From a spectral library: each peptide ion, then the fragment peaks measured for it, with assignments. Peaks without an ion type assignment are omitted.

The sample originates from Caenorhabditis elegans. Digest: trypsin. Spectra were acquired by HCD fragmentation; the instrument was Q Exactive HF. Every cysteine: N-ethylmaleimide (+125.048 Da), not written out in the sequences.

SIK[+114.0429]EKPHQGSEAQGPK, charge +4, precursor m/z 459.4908
[129.102, 63] [y1-H2O]
[147.113, 8] [y1]
[155.081, 8] [int(GP)]
[173.128, 100] [a2]
[201.123, 13] [b2]
[244.165, 15] [y2]
[301.187, 46] [y3]
[411.233, 8] [y4-H2O]
[412.218, 28] [y4-NH3]
[429.246, 15] [y4]
[443.261, 8] [b3]
[500.283, 23] [y5]
[545.613, 20] [y14 3+]
[568.274, 14] [y11 2+]
[629.325, 9] [y6]
[668.334, 11] [b11 2+]
[773.378, 19] [y8]
Est. probability: 90%
Also possible: SIKEK[+114.0429]PHQGSEAQGPK (confidence 5%)

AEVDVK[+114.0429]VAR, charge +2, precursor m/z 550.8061
[84.045, 11] [imm. E-H2O]
[102.055, 19] [imm. E]
[143.118, 27] [int(VA-CO)]
[171.113, 17] [int(VA)]
[173.092, 61] [a2]
[175.119, 25] [y1]
[187.108, 9] [int(VD-CO)]
[201.087, 100] [b2]
[215.103, 8] [int(VD)]
[246.156, 16] [y2]
[300.155, 8] [b3]
[343.719, 12] [y5 2+]
[345.224, 18] [y3]
[415.183, 9] [b4]
[450.766, 12] [y7 2+]
[587.363, 39] [y4]
[686.431, 26] [y5]
[801.458, 77] [y6]
[900.526, 45] [y7]
Est. probability: 99%

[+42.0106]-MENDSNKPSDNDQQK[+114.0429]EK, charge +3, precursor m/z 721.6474
[174.058, 76] [b1]
[226.082, 27] [int(EN-H2O)]
[230.077, 13] [int(ND)]
[243.145, 14] [int(NK)]
[244.093, 19] [int(EN)]
[258.145, 11] [y2-H2O]
[276.155, 14] [y2]
[303.101, 21] [b2]
[341.109, 14] [int(END-H2O)]
[359.120, 11] [int(END)]
[518.294, 29] [y3]
[628.345, 9] [y4-H2O]
[646.353, 23] [y4]
[651.799, 33] [y10 2+]
[715.847, 21] [y11 2+]
[757.383, 16] [y5-NH3]
[772.871, 10] [y12 2+]
[774.410, 26] [y5]
[807.873, 15] [y13-NH3 2+]
[816.383, 54] [y13 2+]
[865.390, 16] [y14-NH3 2+]
[873.898, 55] [y14 2+]
[889.436, 16] [y6]
[922.405, 26] [y15-NH3 2+]
[930.919, 74] [y15 2+]
[986.930, 49] [y16-NH3 2+]
[995.441, 50] [y16 2+]
[1003.479, 19] [y7]
[1205.537, 12] [y9]
[1284.579, 11] [y10-H2O]
[1285.571, 15] [y10-NH3]
[1302.592, 100] [y10]
Est. probability: 99%

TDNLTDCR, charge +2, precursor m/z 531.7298
[74.061, 40] [a1]
[86.097, 100] [imm. L/I]
[87.056, 28] [imm. N]
[88.040, 8] [imm. D]
[187.144, 8] [int(LT-CO)]
[189.087, 24] [a2]
[215.139, 13] [int(LT)]
[217.082, 37] [b2]
[331.125, 15] [b3]
[403.176, 53] [y2]
[518.204, 12] [y3]
[619.250, 32] [y4]
[732.334, 16] [y5]
[846.378, 31] [y6]
[961.407, 8] [y7]
Est. probability: 99%

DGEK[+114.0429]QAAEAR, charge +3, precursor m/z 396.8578
[84.045, 52] [imm. E-H2O]
[88.040, 29] [a1]
[101.071, 25] [imm. Q]
[102.055, 33] [imm. E]
[145.061, 17] [a2]
[158.092, 7] [y1-NH3]
[173.056, 27] [b2]
[175.119, 26] [y1]
[187.071, 10] [int(GE)]
[201.087, 9] [int(AE)]
[223.622, 8] [y4 2+]
[229.130, 11] [y2-NH3]
[246.156, 95] [y2]
[272.622, 11] [b4 2+]
[284.087, 10] [b3-H2O]
[302.098, 14] [b3]
[314.164, 7] [y6-H2O 2+]
[357.188, 12] [y3-H2O]
[358.172, 8] [y3-NH3]
[371.204, 9] [int(K[+114.0429]Q)]
[375.199, 88] [y3]
[429.207, 7] [y4-NH3]
[446.236, 100] [y4]
[517.273, 84] [y5]
[544.236, 13] [b4]
[628.305, 20] [y6-NH3]
[645.332, 17] [y6]
[672.295, 9] [b5]
Est. probability: 99%